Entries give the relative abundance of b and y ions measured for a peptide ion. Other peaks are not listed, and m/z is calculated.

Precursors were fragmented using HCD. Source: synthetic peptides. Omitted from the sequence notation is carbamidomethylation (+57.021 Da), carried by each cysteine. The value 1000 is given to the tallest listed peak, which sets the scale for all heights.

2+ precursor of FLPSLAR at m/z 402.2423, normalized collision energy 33
175.12[241] "y1"
246.16[55] "y2"
261.16[40] "b2"
272.17[244] "y5(2+)"
359.24[132] "y3"
446.27[545] "y4"
543.32[1000] "y5"
656.41[13] "y6"

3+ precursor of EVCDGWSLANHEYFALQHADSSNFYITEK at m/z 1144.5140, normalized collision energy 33
147.11[392] "y1"
229.12[215] "b2"
276.16[303] "y2"
377.20[1000] "y3"
389.15[121] "b3"
490.29[407] "y4"
561.20[122] "b5"
653.35[260] "y5"
706.33[224] "y12(2+)"
800.42[112] "y6"
914.46[67] "y7"
935.95[125] "y16(2+)"
1088.53[202] "y9"
1150.53[117] "y19(2+)"
1203.55[440] "y10"
1207.56[165] "y20(2+)"
1274.59[688] "y11"
1316.56[127] "b23(2+)"
1343.13[167] "y23(2+)"
1411.65[419] "y12"
1539.71[92] "y13"
1779.74[97] "b15"

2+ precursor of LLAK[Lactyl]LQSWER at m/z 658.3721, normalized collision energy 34
175.12[707] "y1"
227.18[355] "b2"
298.21[60] "b3"
304.16[65] "y2"
490.24[57] "y3"
498.33[77] "b4"
509.77[33] "y7(2+)"
577.27[265] "y4"
705.33[463] "y5"
818.42[739] "y6"
1018.53[386] "y7"
1089.57[1000] "y8"
1202.65[77] "y9"

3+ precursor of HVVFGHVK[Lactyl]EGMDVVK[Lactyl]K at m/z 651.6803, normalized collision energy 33
147.11[326] "y1"
237.13[829] "b2"
336.20[114] "b3"
339.18[588] "b6(2+)"
347.23[1000] "y2"
388.71[45] "b7(2+)"
446.30[233] "y3"
483.27[36] "b4"
488.77[280] "b8(2+)"
540.29[481] "b5"
545.37[149] "y4"
553.29[216] "b9(2+)"
581.80[192] "b10(2+)"
647.32[85] "b11(2+)"
660.39[77] "y5"
677.35[302] "b6"
704.84[952] "b12(2+)"
707.37[75] "y11(2+)"
735.88[84] "y12(2+)"
754.37[168] "b13(2+)"
776.42[171] "b7"
791.43[64] "y6"
809.42[103] "y13(2+)"
848.45[317] "y7"
858.95[274] "y14(2+)"
908.49[123] "y15(2+)"
977.50[349] "y8"
1177.61[396] "y9"
1276.68[185] "y10"
1408.67[62] "b12"
1470.76[86] "y12"
1507.74[45] "b13"

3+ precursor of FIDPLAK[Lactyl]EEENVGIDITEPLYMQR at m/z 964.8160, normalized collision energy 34
175.12[155] "y1"
261.16[72] "b2"
303.18[59] "y2"
376.19[127] "b3"
404.21[61] "y6(2+)"
429.24[23] "b7(2+)"
434.22[130] "y3"
473.24[45] "b4"
586.32[50] "b5"
597.28[131] "y4"
633.31[20] "y10(2+)"
657.36[155] "b6"
710.37[57] "y5"
729.36[13] "b12(2+)"
807.42[1000] "y6"
857.48[205] "b7"
936.46[261] "y7"
986.52[74] "b8"
1037.51[636] "y8"
1115.56[54] "b9"
1150.59[193] "y9"
1244.60[52] "b10"
1265.62[354] "y10"
1358.65[55] "b11"
1359.66[49] "b23(2+)"
1378.70[41] "y11"
1435.72[177] "y12"
1457.72[39] "b12"
1514.74[21] "b13"
1534.79[14] "y13"